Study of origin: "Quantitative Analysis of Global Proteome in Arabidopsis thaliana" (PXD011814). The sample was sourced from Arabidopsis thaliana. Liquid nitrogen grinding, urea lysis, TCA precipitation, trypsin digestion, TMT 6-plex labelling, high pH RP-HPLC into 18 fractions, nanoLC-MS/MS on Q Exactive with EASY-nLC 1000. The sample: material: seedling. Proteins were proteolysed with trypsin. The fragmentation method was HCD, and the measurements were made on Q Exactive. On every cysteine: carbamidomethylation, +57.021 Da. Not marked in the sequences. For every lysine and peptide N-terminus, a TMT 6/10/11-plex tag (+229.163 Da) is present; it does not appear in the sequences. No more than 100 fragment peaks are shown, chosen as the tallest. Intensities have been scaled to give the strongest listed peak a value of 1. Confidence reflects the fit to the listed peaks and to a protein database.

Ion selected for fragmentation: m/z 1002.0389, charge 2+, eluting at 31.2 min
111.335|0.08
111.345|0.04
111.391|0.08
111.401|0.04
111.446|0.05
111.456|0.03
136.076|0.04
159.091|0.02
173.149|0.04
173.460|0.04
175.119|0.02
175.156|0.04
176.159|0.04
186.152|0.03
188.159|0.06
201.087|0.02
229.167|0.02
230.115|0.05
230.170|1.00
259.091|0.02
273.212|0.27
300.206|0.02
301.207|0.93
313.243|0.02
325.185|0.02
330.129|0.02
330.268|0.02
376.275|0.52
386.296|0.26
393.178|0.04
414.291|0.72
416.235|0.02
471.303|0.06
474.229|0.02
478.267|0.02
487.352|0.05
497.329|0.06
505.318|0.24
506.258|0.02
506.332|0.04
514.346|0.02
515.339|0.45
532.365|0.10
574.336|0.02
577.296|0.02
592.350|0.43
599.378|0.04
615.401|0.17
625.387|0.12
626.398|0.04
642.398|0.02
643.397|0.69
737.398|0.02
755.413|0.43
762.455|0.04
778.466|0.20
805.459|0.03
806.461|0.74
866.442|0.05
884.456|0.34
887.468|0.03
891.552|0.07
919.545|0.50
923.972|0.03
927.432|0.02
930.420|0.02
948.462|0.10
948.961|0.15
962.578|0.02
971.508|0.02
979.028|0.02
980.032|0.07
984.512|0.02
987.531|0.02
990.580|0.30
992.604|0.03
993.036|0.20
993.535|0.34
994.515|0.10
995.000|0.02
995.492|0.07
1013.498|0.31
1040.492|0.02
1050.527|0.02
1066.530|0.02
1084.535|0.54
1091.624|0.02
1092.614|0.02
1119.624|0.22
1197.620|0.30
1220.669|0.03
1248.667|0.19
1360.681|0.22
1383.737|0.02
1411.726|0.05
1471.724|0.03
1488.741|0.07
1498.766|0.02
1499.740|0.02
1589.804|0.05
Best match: AITQYLAEEYSEK
Certainty: firm
Alternatives: -
Elemental formula: C85[13C]8H145N17[15N]2O29; Calculated monoisotopic mass: 2002.0665 Da; Precursor mass error: -1.6 ppm; Share of listed intensity explained: 85%; Bonds covered: 12 of 12; Precursor neutral mass: 2002.063 Da; Order not fixed by the main ion series: none
Annotation: 136.08 Y immonium; 201.09 AE internal; 230.12 TQ internal; 230.17 cleaved tag; 259.09 EE internal; 273.21 a1; 301.21 b1; 330.13 AEE internal; 376.28 y1; 386.30 a2; 393.18 TQY internal; 414.29 b2; 497.33 b3-18; 505.32 y2; 506.26 ITQY internal; 515.34 b3; 574.34 y3-18; 592.35 y3; 615.40 a4; 625.39 b4-18; 643.40 b4; 737.40 y4-18; 755.41 y4; 778.47 a5; 806.46 b5; 866.44 y5-18; 884.46 y5; 891.55 a6; 919.55 b6; 990.58 b7; 993.04 parent-18^2; 993.54 parent-17^2; 995.49 y6-18; 1013.50 y6; 1066.53 y7-18; 1084.54 y7; 1091.62 a8; 1119.62 b8; 1197.62 y8; 1220.67 a9; 1248.67 b9; 1360.68 y9; 1383.74 a10; 1411.73 b10; 1471.72 y10-17; 1488.74 y10; 1498.77 b11